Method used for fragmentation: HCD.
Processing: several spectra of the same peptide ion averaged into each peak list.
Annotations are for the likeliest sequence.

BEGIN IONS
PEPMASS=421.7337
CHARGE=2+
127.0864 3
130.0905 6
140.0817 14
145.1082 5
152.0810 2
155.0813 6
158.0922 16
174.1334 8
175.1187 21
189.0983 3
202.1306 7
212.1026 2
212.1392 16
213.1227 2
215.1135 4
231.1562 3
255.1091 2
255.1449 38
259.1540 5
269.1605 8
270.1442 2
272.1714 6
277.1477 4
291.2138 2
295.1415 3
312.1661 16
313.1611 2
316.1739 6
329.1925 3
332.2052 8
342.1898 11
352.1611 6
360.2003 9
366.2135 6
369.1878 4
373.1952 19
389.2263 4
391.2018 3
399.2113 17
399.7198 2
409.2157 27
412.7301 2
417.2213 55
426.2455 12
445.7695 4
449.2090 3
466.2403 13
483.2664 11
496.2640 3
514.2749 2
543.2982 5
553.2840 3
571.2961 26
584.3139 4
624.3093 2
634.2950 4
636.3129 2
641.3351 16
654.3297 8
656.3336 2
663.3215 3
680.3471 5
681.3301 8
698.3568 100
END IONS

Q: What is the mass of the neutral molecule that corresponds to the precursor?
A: In daltons, 841.453, from (m/z − 1.00728) × 2.

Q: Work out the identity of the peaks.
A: 175.1187 y1 +R, 272.1714 y2 +P, 329.1925 y3 +G, 426.2455 y4 +P, 483.2664 y5 +G, 584.3139 y6 +T, 641.3351 y7 +G, 202.1306 b1 +[+144.1021]-G, 259.1540 b2 +G, 360.2003 b3 +T, 417.2213 b4 +G, 514.2749 b5 +P, 571.2961 b6 +G, 158.0922 y1-NH3, 255.1449 y2-NH3, 312.1661 y3-NH3, 409.2157 y4-NH3, 466.2403 y5-NH3, 624.3093 y7-NH3, 342.1898 b3-H2O, 399.2113 b4-H2O, 496.2640 b5-H2O, 553.2840 b6-H2O, 174.1334 a1, 231.1562 a2, 332.2052 a3, 389.2263 a4, 543.2982 a6, 412.7301 parent-H2O++, 127.0864 internal GP-CO, 155.0813 internal GP, 212.1026 internal GPG, 145.1082 intact tag

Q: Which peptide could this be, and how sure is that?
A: [+144.1021]-GGTGPGPR
Confidence in the match: very strong, 99%
Next best: none

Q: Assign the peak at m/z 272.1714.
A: The peak at m/z 272.1714 is assigned to y2, which represents the last 2 residues (PR), charge 1+.

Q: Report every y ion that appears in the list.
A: y1, y2, y3, y4, y5, y6 and y7.

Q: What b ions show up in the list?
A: b1, b2, b3, b4, b5 and b6.